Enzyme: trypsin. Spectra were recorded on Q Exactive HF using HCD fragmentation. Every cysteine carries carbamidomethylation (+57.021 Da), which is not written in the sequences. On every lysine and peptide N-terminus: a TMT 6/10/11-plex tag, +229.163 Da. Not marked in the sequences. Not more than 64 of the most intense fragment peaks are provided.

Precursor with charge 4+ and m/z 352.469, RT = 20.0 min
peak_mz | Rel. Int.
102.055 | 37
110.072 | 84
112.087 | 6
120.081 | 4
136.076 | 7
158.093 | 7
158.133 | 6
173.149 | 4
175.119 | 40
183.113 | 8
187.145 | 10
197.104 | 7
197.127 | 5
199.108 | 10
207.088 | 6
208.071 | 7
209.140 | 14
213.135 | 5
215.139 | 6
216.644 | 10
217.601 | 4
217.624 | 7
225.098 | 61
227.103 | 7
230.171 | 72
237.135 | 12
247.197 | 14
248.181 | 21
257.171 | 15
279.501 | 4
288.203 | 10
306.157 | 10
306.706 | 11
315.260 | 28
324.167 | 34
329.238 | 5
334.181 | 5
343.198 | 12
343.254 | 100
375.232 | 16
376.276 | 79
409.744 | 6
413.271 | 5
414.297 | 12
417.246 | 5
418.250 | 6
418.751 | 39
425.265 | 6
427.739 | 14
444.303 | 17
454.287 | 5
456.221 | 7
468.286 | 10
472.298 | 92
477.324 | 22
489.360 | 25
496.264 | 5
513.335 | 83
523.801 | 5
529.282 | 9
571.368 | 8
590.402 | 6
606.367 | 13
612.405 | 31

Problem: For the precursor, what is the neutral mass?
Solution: Neutral mass = 4 × (m/z − 1.00728) = 1405.847 Da.

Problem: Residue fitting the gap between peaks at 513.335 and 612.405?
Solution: The distance between the peaks is 99.070, which fits the residue mass of valine (V), 99.068.

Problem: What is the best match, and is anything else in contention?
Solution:
* LEVSHVHK (confidence 99%)

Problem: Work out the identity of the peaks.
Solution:
E immonium	102.055
H immonium	110.072
internal SH-CO	197.104
internal SH-H2O	207.088
internal HV-CO	209.140
internal SH	225.098
intact tag	230.171
internal HV	237.135
y2++	257.171
y5+++	279.501
internal VSH-H2O	306.157
y3++	306.706
a1	315.260
internal VSH	324.167
b1	343.254
y4++	375.232
y1	376.276
y5-H2O++	409.744
y5++	418.751
a2	444.303
b2-H2O	454.287
y6++	468.286
b2	472.298
y2	513.335
y7-H2O++	523.801
b3	571.368
y3	612.405

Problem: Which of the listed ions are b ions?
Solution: b1, b2 and b3.

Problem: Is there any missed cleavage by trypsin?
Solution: None.

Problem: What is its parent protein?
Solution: Protein rogdi homolog (Rogdi, Q4V7D2), residues 239 to 246 (other genes whose proteins hold it: 1).